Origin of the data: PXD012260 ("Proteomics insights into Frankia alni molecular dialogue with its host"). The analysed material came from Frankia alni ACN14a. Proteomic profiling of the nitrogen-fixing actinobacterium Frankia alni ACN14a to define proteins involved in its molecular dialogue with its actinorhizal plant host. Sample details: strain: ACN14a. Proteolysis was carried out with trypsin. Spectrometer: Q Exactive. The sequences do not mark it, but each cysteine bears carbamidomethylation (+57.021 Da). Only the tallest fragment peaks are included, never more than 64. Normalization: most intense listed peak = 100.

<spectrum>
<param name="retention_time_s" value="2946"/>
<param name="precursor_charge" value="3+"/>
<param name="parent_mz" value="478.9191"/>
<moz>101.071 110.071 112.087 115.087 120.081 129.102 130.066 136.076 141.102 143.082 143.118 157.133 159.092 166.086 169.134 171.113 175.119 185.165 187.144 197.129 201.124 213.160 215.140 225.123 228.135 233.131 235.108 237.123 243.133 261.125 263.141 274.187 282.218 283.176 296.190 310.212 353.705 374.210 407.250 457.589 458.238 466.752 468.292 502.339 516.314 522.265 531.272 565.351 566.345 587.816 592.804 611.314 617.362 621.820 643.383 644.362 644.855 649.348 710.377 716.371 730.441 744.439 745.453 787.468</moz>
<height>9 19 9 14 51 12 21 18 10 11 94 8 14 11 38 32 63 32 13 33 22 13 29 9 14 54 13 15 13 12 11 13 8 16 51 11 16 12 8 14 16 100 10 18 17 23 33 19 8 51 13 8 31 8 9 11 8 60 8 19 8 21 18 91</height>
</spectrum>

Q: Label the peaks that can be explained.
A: 175.119: y1 | 296.190: y4 2+ | 353.705: y5 2+ | 466.752: y7 2+ | 531.272: y8 2+ | 587.816: y9 2+ | 644.362: y10 2+ | 261.125: b2 | 374.210: b3 | 458.238: y7-NH3 2+ | 522.265: y8-H2O 2+ | 197.129: b2-CH4SO | 310.212: b3-CH4SO | 621.820: b10-H2O 2+ | 233.131: a2 | 457.589: p-CH4SO 3+ | 112.087: imm. R-NH3 | 120.081: imm. F

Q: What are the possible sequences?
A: M[Oxidation]LIEPEDFLRR
Probability correct: 99%
Competing matches: none close
Another precursor seems to contribute: AVGIDLLTR (2+), giving 171.113: b2 | 228.135: b3 | 502.339: y4 | 617.362: y5 | 787.468: y7